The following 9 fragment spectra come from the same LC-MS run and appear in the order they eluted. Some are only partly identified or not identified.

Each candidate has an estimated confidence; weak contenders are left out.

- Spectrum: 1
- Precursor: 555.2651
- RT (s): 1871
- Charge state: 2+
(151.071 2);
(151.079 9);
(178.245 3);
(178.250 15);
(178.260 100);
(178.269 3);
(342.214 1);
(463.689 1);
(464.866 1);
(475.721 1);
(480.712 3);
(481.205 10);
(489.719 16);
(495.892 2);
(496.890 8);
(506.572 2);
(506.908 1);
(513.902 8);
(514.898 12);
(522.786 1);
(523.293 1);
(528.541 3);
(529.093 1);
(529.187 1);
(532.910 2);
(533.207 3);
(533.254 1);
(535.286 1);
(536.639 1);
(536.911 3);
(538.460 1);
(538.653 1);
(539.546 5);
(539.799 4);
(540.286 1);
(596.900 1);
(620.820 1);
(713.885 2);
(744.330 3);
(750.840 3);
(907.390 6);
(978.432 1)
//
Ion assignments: b6 at 744.330, b7 at 907.390, b8 at 978.432, b8^2 at 489.719, b8-18^2 at 480.712, b8-17^2 at 481.205
Peptide call: SERENQYAL
Confidence: highly likely, 90%

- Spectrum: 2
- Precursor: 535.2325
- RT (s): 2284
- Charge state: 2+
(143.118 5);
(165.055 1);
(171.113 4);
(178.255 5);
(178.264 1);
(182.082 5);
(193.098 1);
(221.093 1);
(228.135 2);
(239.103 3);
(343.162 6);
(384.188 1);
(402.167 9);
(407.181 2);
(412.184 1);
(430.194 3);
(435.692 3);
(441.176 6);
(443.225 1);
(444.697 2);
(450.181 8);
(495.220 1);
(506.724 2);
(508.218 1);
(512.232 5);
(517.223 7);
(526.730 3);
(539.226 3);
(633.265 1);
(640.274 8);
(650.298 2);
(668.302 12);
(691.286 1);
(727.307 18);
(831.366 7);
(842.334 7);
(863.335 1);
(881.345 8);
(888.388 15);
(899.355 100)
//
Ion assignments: y1 at 182.082, y2 at 239.103, y3 at 402.167, y4 at 539.226, y5 at 640.274, y6 at 727.307, y7 at 842.334, y8 at 899.355, y8^2 at 450.181, y9^2 at 506.724, b2 at 171.113, b3 at 228.135, b4 at 343.162, b5 at 430.194, b7 at 668.302, b8 at 831.366, b9 at 888.388, b9^2 at 444.697, y2-18 at 221.093, y8-18 at 881.345, y8-18^2 at 441.176, b5-18 at 412.184, b8-18^2 at 407.181, b9-18^2 at 435.692, a2 at 143.118
Peptide call: GIGDSTHYGY
Confidence: almost certain, 99%

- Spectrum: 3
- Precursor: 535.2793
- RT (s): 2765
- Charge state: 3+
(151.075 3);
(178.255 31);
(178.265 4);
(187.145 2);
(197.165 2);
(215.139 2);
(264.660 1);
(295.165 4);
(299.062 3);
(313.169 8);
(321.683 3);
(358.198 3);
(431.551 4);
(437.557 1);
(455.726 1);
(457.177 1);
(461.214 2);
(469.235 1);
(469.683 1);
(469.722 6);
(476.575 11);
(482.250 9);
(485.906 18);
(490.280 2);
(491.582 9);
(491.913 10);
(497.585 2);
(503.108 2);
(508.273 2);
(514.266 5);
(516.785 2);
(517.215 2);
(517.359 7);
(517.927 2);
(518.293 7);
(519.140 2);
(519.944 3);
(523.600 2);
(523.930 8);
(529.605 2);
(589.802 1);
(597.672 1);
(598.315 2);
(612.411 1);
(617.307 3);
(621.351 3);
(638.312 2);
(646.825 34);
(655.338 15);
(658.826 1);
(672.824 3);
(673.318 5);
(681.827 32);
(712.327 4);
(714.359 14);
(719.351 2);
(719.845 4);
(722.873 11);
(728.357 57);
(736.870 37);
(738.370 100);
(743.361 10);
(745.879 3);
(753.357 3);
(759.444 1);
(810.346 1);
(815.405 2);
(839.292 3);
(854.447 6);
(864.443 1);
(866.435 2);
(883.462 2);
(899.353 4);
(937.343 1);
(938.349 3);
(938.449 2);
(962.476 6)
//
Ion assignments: y2 at 295.165, y6 at 815.405, y7 at 962.476, y9^2 at 617.307, y10^2 at 681.827, y11^2 at 738.370, b5^2 at 321.683, b8^2 at 516.785, b9^2 at 598.315, b10^2 at 655.338, b11^2 at 736.870, y10-18^2 at 672.824, y10-17^2 at 673.318, b5-17^2 at 313.169, b8-17^2 at 508.273, b9-17^2 at 589.802, b10-17^2 at 646.825, b11-17^2 at 728.357, parent-17^3 at 529.605, internal-LERD at 514.266
Peptide call: KLERDFSRYNYL
Confidence: almost certain, 99%
Probably co-isolated: TIGKVLM[+15.9949]QY (2+, m/z 534.79): b2 at 215.139, y3 at 457.177, b6 at 612.411, b7 at 759.444, y7 at 854.447

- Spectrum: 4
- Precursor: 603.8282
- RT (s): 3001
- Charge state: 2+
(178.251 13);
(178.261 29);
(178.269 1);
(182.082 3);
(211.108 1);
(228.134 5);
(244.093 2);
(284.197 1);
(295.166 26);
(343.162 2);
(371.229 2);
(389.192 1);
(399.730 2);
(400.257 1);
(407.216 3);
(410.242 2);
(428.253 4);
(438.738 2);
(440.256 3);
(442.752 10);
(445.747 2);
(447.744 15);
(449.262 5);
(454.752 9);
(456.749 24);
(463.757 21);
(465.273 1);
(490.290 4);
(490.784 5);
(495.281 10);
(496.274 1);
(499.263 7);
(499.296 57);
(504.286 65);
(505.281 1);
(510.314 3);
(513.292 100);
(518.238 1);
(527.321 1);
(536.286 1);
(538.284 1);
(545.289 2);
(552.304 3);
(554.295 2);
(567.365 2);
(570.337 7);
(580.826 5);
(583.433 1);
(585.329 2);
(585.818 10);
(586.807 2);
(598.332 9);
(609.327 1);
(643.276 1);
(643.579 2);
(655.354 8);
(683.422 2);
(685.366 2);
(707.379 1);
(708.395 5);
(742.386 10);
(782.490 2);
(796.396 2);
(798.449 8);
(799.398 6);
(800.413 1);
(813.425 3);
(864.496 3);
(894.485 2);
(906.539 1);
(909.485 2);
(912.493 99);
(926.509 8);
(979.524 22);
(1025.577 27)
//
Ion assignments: y1 at 182.082, y2 at 295.166, y4 at 465.273, y5 at 552.304, y6 at 609.327, y7 at 708.395, y8 at 864.496, y9 at 979.524, y10^2 at 554.295, b2 at 228.134, b3 at 343.162, b4 at 499.263, b5 at 598.332, b6 at 655.354, b7 at 742.386, b9 at 912.493, b9^2 at 456.749, b10 at 1025.577, b10^2 at 513.292, y10-18^2 at 545.289, b2-17 at 211.108, b9-18 at 894.485, b9-18^2 at 447.744, b10-18^2 at 504.286, a5 at 570.337, internal-QD at 244.093, internal-GLL at 284.197, internal-SGLL at 371.229
Peptide call: VQDRVGSGLLY
Confidence: almost certain, 99%

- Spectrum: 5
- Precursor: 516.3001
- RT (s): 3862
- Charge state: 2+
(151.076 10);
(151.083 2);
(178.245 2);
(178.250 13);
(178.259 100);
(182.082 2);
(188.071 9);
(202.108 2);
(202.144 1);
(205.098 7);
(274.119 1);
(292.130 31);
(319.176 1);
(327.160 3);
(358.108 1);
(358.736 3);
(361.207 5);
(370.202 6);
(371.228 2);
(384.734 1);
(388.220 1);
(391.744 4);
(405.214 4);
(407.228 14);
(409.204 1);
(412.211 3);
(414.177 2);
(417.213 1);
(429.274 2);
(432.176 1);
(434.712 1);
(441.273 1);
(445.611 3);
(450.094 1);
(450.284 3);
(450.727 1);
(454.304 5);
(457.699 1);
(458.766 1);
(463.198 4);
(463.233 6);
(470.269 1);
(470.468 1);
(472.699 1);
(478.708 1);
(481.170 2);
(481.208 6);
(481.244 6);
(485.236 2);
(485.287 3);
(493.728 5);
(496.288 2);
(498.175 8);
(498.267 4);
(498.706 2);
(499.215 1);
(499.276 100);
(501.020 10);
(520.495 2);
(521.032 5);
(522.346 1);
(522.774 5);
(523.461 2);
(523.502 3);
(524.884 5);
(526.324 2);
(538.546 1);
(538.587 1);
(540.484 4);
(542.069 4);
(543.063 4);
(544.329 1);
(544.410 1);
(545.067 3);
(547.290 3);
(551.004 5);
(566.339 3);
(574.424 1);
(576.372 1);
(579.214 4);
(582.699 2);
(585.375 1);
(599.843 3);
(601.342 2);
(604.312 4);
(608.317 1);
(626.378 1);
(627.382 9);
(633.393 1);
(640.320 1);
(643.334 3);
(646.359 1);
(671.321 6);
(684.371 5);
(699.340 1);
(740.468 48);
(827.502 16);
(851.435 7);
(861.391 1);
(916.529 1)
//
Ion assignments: y2 at 292.130, y3 at 405.214, y5 at 601.342, b2 at 205.098, b6 at 627.382, b7 at 740.468, b8 at 827.502, y2-18 at 274.119
Peptide call: FGLLPVLSW
Confidence: almost certain, 98%

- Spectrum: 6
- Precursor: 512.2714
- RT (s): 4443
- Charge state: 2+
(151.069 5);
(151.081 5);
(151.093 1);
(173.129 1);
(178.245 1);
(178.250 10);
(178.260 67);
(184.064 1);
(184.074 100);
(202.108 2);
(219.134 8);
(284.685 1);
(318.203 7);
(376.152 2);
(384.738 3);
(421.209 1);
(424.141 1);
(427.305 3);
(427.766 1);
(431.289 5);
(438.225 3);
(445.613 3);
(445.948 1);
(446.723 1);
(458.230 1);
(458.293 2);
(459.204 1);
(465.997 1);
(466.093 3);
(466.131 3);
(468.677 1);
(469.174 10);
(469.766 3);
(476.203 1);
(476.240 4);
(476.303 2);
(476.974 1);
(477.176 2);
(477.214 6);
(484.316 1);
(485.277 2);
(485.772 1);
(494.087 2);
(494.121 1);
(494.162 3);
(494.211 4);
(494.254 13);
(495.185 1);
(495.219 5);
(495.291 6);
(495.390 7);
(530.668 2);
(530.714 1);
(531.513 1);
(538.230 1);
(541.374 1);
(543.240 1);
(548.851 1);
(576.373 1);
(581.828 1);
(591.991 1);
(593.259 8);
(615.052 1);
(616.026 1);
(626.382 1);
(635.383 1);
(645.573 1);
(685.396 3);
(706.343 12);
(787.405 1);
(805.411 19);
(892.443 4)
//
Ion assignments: y2 at 219.134, y3 at 318.203, y4 at 431.289, b6 at 593.259, b7 at 706.343, b8 at 805.411, b9 at 892.443, y5-18 at 484.316, b8-18 at 787.405
Peptide call: AEFSSALVSI
Confidence: more likely than not, 80%
Close rivals: GDTATFLVSL, less likely, 5%

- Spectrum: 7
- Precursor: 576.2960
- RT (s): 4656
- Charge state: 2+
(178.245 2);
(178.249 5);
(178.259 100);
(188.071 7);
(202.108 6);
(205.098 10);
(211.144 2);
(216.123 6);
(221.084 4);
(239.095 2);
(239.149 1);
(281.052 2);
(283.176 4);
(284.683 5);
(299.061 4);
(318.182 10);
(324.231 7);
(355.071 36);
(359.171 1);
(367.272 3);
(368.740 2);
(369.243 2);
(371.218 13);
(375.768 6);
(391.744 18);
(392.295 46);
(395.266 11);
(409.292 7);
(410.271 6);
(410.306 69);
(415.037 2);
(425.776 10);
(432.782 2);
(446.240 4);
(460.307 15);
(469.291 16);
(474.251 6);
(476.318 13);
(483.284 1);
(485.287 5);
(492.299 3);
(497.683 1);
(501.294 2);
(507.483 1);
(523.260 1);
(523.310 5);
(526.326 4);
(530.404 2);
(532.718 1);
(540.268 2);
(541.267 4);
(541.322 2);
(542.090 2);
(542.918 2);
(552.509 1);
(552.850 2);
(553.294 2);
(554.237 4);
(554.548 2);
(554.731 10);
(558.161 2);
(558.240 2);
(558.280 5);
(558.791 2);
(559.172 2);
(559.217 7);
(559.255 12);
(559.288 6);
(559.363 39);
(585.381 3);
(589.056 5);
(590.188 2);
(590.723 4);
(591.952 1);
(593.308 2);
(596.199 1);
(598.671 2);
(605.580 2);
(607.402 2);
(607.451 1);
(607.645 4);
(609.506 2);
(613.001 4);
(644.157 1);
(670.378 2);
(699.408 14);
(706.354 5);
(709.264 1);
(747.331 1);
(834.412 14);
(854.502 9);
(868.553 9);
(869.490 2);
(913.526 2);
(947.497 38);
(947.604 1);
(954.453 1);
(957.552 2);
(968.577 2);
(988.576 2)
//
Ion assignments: y1 at 205.098, y2 at 318.182, y3 at 446.240, y4 at 593.308, b3 at 359.171, b5 at 559.288, b6 at 706.354, b7 at 834.412, b8 at 947.497, b8^2 at 474.251
Peptide call: RSDSLFQLW
Confidence: highly likely, 90%

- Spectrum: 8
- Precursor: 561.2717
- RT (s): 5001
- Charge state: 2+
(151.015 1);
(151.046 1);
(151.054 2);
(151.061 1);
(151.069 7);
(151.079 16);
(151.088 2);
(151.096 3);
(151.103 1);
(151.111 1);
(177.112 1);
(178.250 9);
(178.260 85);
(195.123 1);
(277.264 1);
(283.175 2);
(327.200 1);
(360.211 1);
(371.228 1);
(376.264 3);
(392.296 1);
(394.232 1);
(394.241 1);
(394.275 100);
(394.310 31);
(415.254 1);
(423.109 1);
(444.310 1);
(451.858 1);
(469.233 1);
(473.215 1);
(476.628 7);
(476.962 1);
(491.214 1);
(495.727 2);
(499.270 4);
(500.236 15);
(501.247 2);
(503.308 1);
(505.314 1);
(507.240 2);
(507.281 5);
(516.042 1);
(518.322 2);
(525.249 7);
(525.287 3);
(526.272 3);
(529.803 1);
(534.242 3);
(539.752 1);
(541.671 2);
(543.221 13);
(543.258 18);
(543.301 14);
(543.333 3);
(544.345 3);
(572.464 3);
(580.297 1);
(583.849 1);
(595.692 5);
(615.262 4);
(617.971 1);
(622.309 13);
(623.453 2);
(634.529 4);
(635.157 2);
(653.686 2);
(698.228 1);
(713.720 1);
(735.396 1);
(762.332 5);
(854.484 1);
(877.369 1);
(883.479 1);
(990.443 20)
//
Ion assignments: y3 at 360.211, y4 at 507.281, y5 at 622.309, y6 at 735.396, b5 at 500.236, b6 at 615.262, b7 at 762.332, b9 at 990.443
Peptide call: AEADIDFDII
Confidence: highly likely, 90%

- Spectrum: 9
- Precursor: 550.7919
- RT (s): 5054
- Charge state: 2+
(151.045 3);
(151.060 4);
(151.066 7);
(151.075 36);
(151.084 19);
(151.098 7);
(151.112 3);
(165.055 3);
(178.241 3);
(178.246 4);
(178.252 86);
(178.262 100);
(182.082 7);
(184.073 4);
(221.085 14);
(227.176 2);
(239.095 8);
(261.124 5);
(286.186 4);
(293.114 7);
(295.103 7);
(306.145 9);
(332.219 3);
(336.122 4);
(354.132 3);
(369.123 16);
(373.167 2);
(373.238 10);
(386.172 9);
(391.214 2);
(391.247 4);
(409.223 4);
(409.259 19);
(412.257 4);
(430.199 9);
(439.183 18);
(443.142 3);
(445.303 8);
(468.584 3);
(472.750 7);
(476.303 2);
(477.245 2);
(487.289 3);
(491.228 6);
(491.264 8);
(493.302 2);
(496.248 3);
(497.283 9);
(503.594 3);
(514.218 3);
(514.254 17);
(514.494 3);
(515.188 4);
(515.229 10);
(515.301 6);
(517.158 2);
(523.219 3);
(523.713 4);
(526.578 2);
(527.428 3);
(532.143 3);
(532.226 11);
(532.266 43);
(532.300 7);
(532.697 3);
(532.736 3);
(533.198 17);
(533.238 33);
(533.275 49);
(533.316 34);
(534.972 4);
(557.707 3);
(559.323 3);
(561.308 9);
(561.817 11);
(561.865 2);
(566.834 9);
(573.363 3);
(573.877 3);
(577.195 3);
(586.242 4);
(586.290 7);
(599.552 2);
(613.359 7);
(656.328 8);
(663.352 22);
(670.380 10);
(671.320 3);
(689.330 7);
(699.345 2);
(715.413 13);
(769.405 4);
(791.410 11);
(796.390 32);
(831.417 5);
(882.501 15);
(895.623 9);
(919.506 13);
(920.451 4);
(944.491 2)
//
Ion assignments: y1 at 182.082, y3 at 386.172, y6 at 689.330, b2 at 227.176, b4 at 412.257, b5 at 559.323, b7 at 715.413, b9 at 919.506
Peptide call: LIGQFGVGFY
Confidence: more likely than not, 80%
Close rivals: IIGQFGVGFY, less likely, 10%
Probably co-isolated: SAFPFLQEY (2+, m/z 551.27): b3 at 306.145, y3 at 439.183, b6 at 663.352, b7 at 791.410, y6 at 796.390, b8 at 920.451

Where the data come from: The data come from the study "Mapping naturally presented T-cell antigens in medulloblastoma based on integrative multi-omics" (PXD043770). Taxon: Homo sapiens. The sample: material: brain tumor tissue; clinical group: medulloblastoma; extract: HLA class I immunoprecipitation (W6/32). Sample preparation did not include digestion with a protease. Instrument = Orbitrap Fusion Lumos; fragmentation = CID.